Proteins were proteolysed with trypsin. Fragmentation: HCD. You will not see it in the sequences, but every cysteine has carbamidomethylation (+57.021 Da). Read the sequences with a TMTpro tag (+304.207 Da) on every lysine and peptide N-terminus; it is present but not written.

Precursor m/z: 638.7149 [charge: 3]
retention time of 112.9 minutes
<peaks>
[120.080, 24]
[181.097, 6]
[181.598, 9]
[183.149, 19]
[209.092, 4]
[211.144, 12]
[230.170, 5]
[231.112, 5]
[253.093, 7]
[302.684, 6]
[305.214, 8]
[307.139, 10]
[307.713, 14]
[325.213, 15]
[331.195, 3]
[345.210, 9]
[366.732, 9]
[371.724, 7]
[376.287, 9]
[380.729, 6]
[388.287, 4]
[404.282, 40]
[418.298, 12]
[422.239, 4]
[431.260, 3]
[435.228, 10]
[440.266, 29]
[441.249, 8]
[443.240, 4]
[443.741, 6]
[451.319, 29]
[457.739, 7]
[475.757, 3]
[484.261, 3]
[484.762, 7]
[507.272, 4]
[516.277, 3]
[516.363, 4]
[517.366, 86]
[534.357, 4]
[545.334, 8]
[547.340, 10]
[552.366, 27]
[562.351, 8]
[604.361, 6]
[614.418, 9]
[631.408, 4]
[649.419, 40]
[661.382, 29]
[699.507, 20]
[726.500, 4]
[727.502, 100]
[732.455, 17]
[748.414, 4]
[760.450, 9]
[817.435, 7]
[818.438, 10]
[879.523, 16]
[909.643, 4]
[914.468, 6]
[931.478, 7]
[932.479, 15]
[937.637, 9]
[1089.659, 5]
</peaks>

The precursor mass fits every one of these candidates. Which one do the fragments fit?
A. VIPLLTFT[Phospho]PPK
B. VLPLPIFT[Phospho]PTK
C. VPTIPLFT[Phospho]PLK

B (VLPLPIFT[Phospho]PTK). Matched b and y fragment ions: 5 for A, 9 for B and 2 for C.

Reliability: secure
What each peak is: 120.08 [immonium F], 183.15 [int(LP-CO)], 211.14 [int(LP)], 305.21 [intact tag], 325.21 [y3(2+)], 366.73 [y4-H3PO4(2+)], 376.29 [a1], 404.28 [b1], 440.27 [y5-H3PO4(2+)], 451.32 [y1], 517.37 [b2], 534.36 [y2-H2O], 545.33 [y7-H3PO4(2+)], 552.37 [y2], 614.42 [b3], 631.41 [y3-H2O], 649.42 [y3], 699.51 [a4], 727.50 [b4], 732.46 [y4-H3PO4], 879.52 [y5-H3PO4], 909.64 [a6], 937.64 [b6], 1089.66 [y7-H3PO4]